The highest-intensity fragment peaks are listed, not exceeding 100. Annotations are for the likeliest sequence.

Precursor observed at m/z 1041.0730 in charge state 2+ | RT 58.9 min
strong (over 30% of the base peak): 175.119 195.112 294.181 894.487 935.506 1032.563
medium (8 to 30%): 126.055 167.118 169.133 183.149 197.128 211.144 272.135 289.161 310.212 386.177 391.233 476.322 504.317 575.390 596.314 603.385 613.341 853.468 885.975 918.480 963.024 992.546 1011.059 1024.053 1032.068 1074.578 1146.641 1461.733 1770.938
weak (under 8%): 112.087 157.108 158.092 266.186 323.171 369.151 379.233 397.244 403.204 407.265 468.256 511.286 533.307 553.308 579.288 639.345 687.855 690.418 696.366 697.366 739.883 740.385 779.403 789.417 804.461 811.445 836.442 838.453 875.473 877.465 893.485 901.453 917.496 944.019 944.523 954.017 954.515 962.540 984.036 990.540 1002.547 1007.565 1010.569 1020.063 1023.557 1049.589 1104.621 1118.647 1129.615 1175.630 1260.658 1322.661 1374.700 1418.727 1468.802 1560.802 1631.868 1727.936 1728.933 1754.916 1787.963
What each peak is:
m/z 175.119: y_1 +R
m/z 289.161: y_2 +N
m/z 403.204: y_3 +N
m/z 613.341: y_5 +PI
m/z 838.453: y_7 +PQ
m/z 935.506: y_8 +P
m/z 639.345: y_10++ +WR
m/z 696.366: y_11++ +N
m/z 739.883: y_12++ +S
m/z 789.417: y_13++ +V
m/z 1787.963: y_15 +PL
m/z 894.487: y_15++
m/z 944.019: y_16++ +V
m/z 992.546: y_17++ +P
m/z 195.112: b_2 +PP
m/z 294.181: b_3 +V
m/z 391.233: b_4 +P
m/z 504.317: b_5 +L
m/z 603.385: b_6 +V
m/z 690.418: b_7 +S
m/z 804.461: b_8 +N
m/z 990.540: b_9 +W
m/z 1146.641: b_10 +R
m/z 1468.802: b_13 +PPQ
m/z 954.017: b_17++
m/z 157.108: y_1-H2O
m/z 158.092: y_1-NH3
m/z 272.135: y_2-NH3
m/z 386.177: y_3-NH3
m/z 596.314: y_5-NH3
m/z 918.480: y_8-NH3
m/z 1074.578: y_9-NH3
m/z 1260.658: y_10-NH3
m/z 1374.700: y_11-NH3
m/z 687.855: y_11-NH3++
m/z 1461.733: y_12-NH3
m/z 1560.802: y_13-NH3
m/z 1770.938: y_15-NH3
m/z 885.975: y_15-NH3++
m/z 984.036: y_17-NH3++
m/z 1129.615: b_10-NH3
m/z 167.118: a_2
m/z 266.186: a_3
m/z 476.322: a_5
m/z 575.390: a_6
m/z 962.540: a_9
m/z 1118.647: a_10
m/z 1032.068: parent-H2O++
m/z 1032.563: parent-NH3++
m/z 169.133: int(PV-CO)
m/z 183.149: int(PL-CO)
m/z 197.128: int(PV)
m/z 211.144: int(PL)
m/z 310.212: int(VPL)
m/z 323.171: int(PPQ)
m/z 397.244: int(PLVS)
m/z 407.265: int(PVPL)
m/z 511.286: int(PLVSN)
m/z 533.307: int(PPQPI)
m/z 697.366: int(PLVSNW)
m/z 112.087: imm R-NH3
m/z 740.385: y_12++ isotope
m/z 944.523: y_16++ isotope
m/z 954.515: b_17++ isotope
Candidates, best first:
- PPVPLVSNWRPPQPINNR (confidence 99%)
Modifications: none
Calculated monoisotopic mass: 2080.1330 Da
Precursor error: -0.8 ppm
Intensity explained: 85%
Protein match: Carbonic anhydrase 3 (CA3, P07451)
Location: 236-253
Organism: Homo sapiens
Residues the ladder does not order: P12-Q13, P14-I15

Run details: The sample derives from Homo sapiens. Conditions of this sample: clinical group: histologically normal; time: adult; material: esophagus; extract: SDS-PAGE gel protein fractionation; method: gel fractionation, LTQ Orbitrap Velos; fraction: 09. Frag. method: HCD.